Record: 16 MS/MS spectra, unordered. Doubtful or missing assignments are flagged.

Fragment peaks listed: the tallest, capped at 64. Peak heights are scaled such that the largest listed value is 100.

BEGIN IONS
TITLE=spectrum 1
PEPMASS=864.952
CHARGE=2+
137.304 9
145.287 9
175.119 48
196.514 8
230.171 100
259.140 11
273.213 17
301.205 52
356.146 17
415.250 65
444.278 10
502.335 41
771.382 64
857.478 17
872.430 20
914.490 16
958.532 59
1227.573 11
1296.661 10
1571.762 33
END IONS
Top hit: [+229.1629]-ANGPSDTPEEILTR (confidence 0.90)
PTMs: a TMT 6/10/11-plex tag on the N-terminus; Theoretical neutral mass: 1727.8893 Da; Share of listed intensity explained: 88%; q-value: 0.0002
Marked peaks: 175.119 -> y1; 502.335 -> y4; 857.478 -> y7; 958.532 -> y8; 301.205 -> b1; 415.250 -> b2; 771.382 -> b6; 872.430 -> b7; 1227.573 -> b10; 259.140 -> y2-NH3; 1296.661 -> y12-H2O; 273.213 -> a1; 444.278 -> a3; 356.146 -> int. PEE; 230.171 -> whole tag

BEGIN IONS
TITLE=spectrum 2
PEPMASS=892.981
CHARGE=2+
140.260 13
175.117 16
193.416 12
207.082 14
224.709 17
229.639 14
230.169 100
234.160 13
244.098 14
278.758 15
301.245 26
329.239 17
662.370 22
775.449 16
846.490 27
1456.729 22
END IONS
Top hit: [+229.1629]-VFGELAILYNC[+57.0215]TR (confidence 0.90)
PTMs: a TMT 6/10/11-plex tag on the N-terminus and carbamidomethylation on C11; Theoretical neutral mass: 1783.9494 Da; Share of listed intensity explained: 69%; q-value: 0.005
Marked peaks: 175.117 -> y1; 1456.729 -> y12; 329.239 -> b1; 662.370 -> b4; 775.449 -> b5; 846.490 -> b6; 301.245 -> a1; 230.169 -> whole tag

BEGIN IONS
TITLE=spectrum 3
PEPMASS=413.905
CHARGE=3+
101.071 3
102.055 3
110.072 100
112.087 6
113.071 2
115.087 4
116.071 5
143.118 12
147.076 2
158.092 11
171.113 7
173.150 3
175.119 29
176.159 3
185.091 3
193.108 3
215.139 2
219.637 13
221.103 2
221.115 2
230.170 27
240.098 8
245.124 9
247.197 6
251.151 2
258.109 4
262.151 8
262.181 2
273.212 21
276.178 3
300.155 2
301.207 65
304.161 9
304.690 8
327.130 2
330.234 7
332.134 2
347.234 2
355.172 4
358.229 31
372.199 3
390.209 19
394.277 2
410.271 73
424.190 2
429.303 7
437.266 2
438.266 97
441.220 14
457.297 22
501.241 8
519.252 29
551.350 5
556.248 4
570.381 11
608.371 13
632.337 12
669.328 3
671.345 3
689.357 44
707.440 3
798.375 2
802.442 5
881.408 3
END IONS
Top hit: [+229.1629]-AHLGIEQSR (confidence 0.99)
PTMs: a TMT 6/10/11-plex tag on the N-terminus; Theoretical neutral mass: 1238.6934 Da; Share of listed intensity explained: 79%; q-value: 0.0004
Marked peaks: 175.119 -> y1; 262.151 -> y2; 390.209 -> y3; 519.252 -> y4; 632.337 -> y5; 689.357 -> y6; 802.442 -> y7; 301.207 -> b1; 438.266 -> b2; 219.637 -> b2^2; 551.350 -> b3; 276.178 -> b3^2; 608.371 -> b4; 304.690 -> b4^2; 158.092 -> y1-NH3; 245.124 -> y2-NH3; 372.199 -> y3-H2O; 501.241 -> y4-H2O; 671.345 -> y6-H2O; 273.212 -> a1; 410.271 -> a2; 143.118 -> int. LG-CO; 171.113 -> int. LG; 240.098 -> int. EQ-H2O; 251.151 -> int. HL; 258.109 -> int. EQ; 300.155 -> int. GIE; 101.071 -> Imm-Q; 102.055 -> Imm-E; 110.072 -> Imm-H; 112.087 -> Imm-R-NH3; 230.170 -> whole tag

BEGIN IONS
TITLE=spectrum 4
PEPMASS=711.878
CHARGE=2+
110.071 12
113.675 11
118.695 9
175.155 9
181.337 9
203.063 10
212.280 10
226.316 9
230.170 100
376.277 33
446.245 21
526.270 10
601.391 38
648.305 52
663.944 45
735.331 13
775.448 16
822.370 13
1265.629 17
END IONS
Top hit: [+229.1629]-TDSDSSPQK[+229.1629] (confidence 0.99)
PTMs: a TMT 6/10/11-plex tag on the N-terminus and a TMT 6/10/11-plex tag on K9; Theoretical neutral mass: 1421.7404 Da; Share of listed intensity explained: 65%; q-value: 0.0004
Marked peaks: 376.277 -> y1; 601.391 -> y3; 775.448 -> y5; 446.245 -> b2; 648.305 -> b4; 735.331 -> b5; 822.370 -> b6; 230.170 -> whole tag

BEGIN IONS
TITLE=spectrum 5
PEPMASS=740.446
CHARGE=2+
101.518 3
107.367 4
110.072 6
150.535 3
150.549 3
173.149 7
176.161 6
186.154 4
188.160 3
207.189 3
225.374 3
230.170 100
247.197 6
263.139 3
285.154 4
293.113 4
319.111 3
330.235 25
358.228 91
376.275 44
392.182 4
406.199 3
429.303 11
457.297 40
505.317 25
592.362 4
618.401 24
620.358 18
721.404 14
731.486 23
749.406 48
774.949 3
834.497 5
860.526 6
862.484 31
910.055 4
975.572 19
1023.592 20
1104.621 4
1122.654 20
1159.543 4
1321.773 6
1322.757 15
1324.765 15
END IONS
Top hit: [+229.1629]-QVYELLEK[+229.1629] (confidence 0.99)
PTMs: a TMT 6/10/11-plex tag on the N-terminus and a TMT 6/10/11-plex tag on K8; Theoretical neutral mass: 1478.8750 Da; Share of listed intensity explained: 85%; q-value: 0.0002
Marked peaks: 376.275 -> y1; 505.317 -> y2; 618.401 -> y3; 731.486 -> y4; 860.526 -> y5; 1023.592 -> y6; 1122.654 -> y7; 358.228 -> b1; 457.297 -> b2; 620.358 -> b3; 749.406 -> b4; 862.484 -> b5; 975.572 -> b6; 1104.621 -> b7; 330.235 -> a1; 429.303 -> a2; 592.362 -> a3; 721.404 -> a4; 834.497 -> a5; 263.139 -> int. VY; 293.113 -> int. YE; 392.182 -> int. VYE; 406.199 -> int. YEL; 230.170 -> whole tag

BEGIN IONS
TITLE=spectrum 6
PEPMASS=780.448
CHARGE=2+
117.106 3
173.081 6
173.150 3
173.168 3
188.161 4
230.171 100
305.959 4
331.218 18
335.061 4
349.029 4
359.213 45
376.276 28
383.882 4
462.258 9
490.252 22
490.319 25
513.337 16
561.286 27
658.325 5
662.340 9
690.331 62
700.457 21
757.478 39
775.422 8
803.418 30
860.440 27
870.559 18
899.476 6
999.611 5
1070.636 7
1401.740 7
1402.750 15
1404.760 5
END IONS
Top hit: [+229.1629]-EMAELGPLNK[+229.1629] (confidence 0.99)
PTMs: a TMT 6/10/11-plex tag on the N-terminus and a TMT 6/10/11-plex tag on K10; Theoretical neutral mass: 1558.8795 Da; Share of listed intensity explained: 85%; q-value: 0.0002
Marked peaks: 376.276 -> y1; 490.319 -> y2; 700.457 -> y4; 757.478 -> y5; 870.559 -> y6; 999.611 -> y7; 1070.636 -> y8; 359.213 -> b1; 490.252 -> b2; 561.286 -> b3; 690.331 -> b4; 803.418 -> b5; 860.440 -> b6; 331.218 -> a1; 462.258 -> a2; 662.340 -> a4; 775.422 -> a5; 230.171 -> whole tag

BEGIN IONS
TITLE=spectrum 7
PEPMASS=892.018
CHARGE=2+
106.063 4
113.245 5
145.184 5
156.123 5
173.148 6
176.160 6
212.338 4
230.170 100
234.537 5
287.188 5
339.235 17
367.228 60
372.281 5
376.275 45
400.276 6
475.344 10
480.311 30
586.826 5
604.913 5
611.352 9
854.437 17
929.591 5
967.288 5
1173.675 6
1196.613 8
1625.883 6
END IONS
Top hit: [+229.1629]-HLMGADLNNIVK[+229.1629] (confidence 0.99)
PTMs: a TMT 6/10/11-plex tag on the N-terminus and a TMT 6/10/11-plex tag on K12; Theoretical neutral mass: 1782.0228 Da; Share of listed intensity explained: 76%; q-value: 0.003
Marked peaks: 376.275 -> y1; 475.344 -> y2; 929.591 -> y6; 367.228 -> b1; 480.311 -> b2; 611.352 -> b3; 854.437 -> b6; 339.235 -> a1; 230.170 -> whole tag

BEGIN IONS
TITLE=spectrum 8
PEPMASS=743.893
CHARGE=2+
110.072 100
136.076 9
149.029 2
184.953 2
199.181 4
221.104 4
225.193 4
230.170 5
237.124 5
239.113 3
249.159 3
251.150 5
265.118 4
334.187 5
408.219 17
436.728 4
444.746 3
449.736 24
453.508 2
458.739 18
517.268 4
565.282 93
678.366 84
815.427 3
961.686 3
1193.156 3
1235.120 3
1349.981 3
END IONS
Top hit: no confident match

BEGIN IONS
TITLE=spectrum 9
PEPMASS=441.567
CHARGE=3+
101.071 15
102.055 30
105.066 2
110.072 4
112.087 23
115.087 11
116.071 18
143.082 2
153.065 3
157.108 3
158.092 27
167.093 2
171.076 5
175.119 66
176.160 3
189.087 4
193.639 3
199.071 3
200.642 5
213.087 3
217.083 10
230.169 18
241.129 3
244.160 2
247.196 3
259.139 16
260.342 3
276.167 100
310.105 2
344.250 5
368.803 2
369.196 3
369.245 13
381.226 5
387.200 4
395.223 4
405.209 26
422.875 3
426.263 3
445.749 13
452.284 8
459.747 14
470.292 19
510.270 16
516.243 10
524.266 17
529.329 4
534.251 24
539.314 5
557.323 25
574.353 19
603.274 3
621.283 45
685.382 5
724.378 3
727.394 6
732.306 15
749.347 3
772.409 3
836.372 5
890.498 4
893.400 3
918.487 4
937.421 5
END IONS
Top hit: [+229.1629]-RTSQSEETR (confidence 0.99)
PTMs: a TMT 6/10/11-plex tag on the N-terminus; Theoretical neutral mass: 1321.6789 Da; Share of listed intensity explained: 76%; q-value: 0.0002
Marked peaks: 175.119 -> y1; 276.167 -> y2; 405.209 -> y3; 534.251 -> y4; 621.283 -> y5; 749.347 -> y6; 836.372 -> y7; 937.421 -> y8; 193.639 -> b1^2; 244.160 -> b2^2; 574.353 -> b3; 395.223 -> b5^2; 918.487 -> b6; 459.747 -> b6^2; 524.266 -> b7^2; 157.108 -> y1-H2O; 158.092 -> y1-NH3; 259.139 -> y2-NH3; 387.200 -> y3-H2O; 516.243 -> y4-H2O; 603.274 -> y5-H2O; 470.292 -> b2-NH3; 557.323 -> b3-NH3; 685.382 -> b4-NH3; 772.409 -> b5-NH3; 171.076 -> int. TS-H2O; 189.087 -> int. TS; 199.071 -> int. SE-H2O; 217.083 -> int. SE; 101.071 -> Imm-Q; 102.055 -> Imm-E; 112.087 -> Imm-R-NH3; 230.169 -> whole tag

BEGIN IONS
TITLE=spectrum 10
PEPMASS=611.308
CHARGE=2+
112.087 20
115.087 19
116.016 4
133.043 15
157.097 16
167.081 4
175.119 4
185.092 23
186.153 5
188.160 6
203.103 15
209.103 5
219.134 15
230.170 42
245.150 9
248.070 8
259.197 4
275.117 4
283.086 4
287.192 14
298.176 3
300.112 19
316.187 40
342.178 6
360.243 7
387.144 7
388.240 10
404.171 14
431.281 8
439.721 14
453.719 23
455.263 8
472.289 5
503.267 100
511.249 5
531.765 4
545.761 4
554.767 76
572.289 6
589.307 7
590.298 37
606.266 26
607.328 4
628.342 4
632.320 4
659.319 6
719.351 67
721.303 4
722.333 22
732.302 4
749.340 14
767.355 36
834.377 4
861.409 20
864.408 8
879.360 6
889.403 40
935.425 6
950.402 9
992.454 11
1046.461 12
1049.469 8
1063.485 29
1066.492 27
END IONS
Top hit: [+229.1629]-GTDSC[+57.0215]RPSL (confidence 0.99)
PTMs: a TMT 6/10/11-plex tag on the N-terminus and carbamidomethylation on C5; Theoretical neutral mass: 1220.6022 Da; Share of listed intensity explained: 48%; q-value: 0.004
Marked peaks: 219.134 -> y2; 316.187 -> y3; 472.289 -> y4; 632.320 -> y5; 719.351 -> y6; 834.377 -> y7; 935.425 -> y8; 287.192 -> b1; 388.240 -> b2; 503.267 -> b3; 590.298 -> b4; 453.719 -> b6^2; 545.761 -> b8^2; 298.176 -> y3-H2O; 455.263 -> y4-NH3; 572.289 -> b4-H2O; 889.403 -> b6-NH3; 259.197 -> a1; 360.243 -> a2; 404.171 -> int. SC[+57.0215]R; 112.087 -> Imm-R-NH3; 133.043 -> Imm-C(cam); 230.170 -> whole tag

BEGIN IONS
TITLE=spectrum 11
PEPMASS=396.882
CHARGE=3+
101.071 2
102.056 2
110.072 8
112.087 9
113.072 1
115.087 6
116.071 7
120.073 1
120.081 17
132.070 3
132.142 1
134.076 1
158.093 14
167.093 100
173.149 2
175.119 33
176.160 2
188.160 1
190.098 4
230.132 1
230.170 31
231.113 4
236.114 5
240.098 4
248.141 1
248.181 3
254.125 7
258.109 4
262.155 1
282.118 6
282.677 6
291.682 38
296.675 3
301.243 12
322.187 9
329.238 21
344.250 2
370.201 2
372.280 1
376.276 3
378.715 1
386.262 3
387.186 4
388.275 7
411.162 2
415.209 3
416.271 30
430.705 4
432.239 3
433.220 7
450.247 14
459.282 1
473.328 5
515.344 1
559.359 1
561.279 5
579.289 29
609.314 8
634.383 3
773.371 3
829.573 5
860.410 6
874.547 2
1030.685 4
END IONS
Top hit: [+229.1629]-VSH[+57.0215]EQFR (confidence 0.75)
Marked peaks: 175.119 -> y1; 322.187 -> y2; 450.247 -> y3; 579.289 -> y4; 773.371 -> y5; 387.186 -> y5^2; 860.410 -> y6; 430.705 -> y6^2; 329.238 -> b1; 416.271 -> b2; 370.201 -> b4^2; 158.093 -> y1-NH3; 432.239 -> y3-H2O; 433.220 -> y3-NH3; 561.279 -> y4-H2O; 296.675 -> b3-H2O^2; 301.243 -> a1; 388.275 -> a2; 240.098 -> int. EQ-H2O; 254.125 -> int. SH[+57.0215]-CO; 258.109 -> int. EQ; 282.118 -> int. SH[+57.0215]; 411.162 -> int. SH[+57.0215]E; 101.071 -> Imm-Q; 102.056 -> Imm-E; 110.072 -> Imm-H; 112.087 -> Imm-R-NH3; 120.081 -> Imm-F; 230.170 -> whole tag

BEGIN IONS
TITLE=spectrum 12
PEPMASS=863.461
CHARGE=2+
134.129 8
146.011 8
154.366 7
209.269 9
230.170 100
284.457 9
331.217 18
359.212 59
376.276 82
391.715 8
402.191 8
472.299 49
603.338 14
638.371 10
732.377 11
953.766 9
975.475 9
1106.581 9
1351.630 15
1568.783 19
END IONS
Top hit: [+229.1629]-ELMEGGELFDK[+229.1629] (confidence 0.99)
PTMs: a TMT 6/10/11-plex tag on the N-terminus and a TMT 6/10/11-plex tag on K11; Theoretical neutral mass: 1724.9061 Da; Share of listed intensity explained: 76%; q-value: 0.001
Marked peaks: 376.276 -> y1; 638.371 -> y3; 359.212 -> b1; 472.299 -> b2; 603.338 -> b3; 732.377 -> b4; 975.475 -> b7; 331.217 -> a1; 230.170 -> whole tag

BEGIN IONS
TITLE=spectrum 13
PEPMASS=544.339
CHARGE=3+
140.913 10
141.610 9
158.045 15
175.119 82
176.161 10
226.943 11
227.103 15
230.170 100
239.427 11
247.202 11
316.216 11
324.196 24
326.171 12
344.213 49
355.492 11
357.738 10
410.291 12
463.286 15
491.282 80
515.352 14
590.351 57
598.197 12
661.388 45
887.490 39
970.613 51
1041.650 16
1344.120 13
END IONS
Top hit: [+229.1629]-NFVAPEVLK[+229.1629]R (confidence 0.99)
PTMs: a TMT 6/10/11-plex tag on the N-terminus and a TMT 6/10/11-plex tag on K9; Theoretical neutral mass: 1629.9972 Da; Share of listed intensity explained: 70%; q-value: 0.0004
Marked peaks: 175.119 -> y1; 344.213 -> b1; 491.282 -> b2; 590.351 -> b3; 661.388 -> b4; 887.490 -> b6; 515.352 -> y2-NH3; 316.216 -> a1; 463.286 -> a2; 227.103 -> int. PE; 326.171 -> int. PEV; 230.170 -> whole tag

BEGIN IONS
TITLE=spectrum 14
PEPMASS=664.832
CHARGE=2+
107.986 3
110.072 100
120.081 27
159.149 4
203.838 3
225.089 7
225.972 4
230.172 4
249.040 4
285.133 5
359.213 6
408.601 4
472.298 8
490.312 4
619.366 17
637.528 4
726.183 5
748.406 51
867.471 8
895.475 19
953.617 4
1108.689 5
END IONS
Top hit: [+229.1629]-ELFEFHFM (confidence 0.95)
PTMs: a TMT 6/10/11-plex tag on the N-terminus; Theoretical neutral mass: 1327.6474 Da; Share of listed intensity explained: 80%; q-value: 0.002
Marked peaks: 359.213 -> b1; 472.298 -> b2; 619.366 -> b3; 748.406 -> b4; 895.475 -> b5; 285.133 -> int. FH; 110.072 -> Imm-H; 120.081 -> Imm-F; 230.172 -> whole tag

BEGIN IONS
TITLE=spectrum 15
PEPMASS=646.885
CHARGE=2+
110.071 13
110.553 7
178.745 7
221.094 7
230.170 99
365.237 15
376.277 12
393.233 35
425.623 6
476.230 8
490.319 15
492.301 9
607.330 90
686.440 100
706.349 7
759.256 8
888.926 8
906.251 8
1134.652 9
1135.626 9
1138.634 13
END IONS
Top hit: [+229.1629]-YVDPVNK[+229.1629] (confidence 0.98)
PTMs: a TMT 6/10/11-plex tag on the N-terminus and a TMT 6/10/11-plex tag on K7; Theoretical neutral mass: 1291.7542 Da; Share of listed intensity explained: 77%; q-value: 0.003
Marked peaks: 376.277 -> y1; 490.319 -> y2; 686.440 -> y4; 393.233 -> b1; 492.301 -> b2; 607.330 -> b3; 365.237 -> a1; 230.170 -> whole tag

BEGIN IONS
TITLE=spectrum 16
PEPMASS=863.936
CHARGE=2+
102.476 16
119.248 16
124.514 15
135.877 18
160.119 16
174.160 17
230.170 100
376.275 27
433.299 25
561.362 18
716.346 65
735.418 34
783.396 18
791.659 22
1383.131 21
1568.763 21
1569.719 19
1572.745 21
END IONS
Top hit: [+229.1629]-GGQEDFESSGAGK[+229.1629] (confidence 0.90)
PTMs: a TMT 6/10/11-plex tag on the N-terminus and a TMT 6/10/11-plex tag on K13; Theoretical neutral mass: 1725.8575 Da; Share of listed intensity explained: 55%; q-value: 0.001
Marked peaks: 376.275 -> y1; 433.299 -> y2; 561.362 -> y4; 735.418 -> y6; 716.346 -> b5; 230.170 -> whole tag

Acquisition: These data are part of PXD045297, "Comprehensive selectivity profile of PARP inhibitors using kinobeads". The sample was taken from Homo sapiens. Digest: trypsin.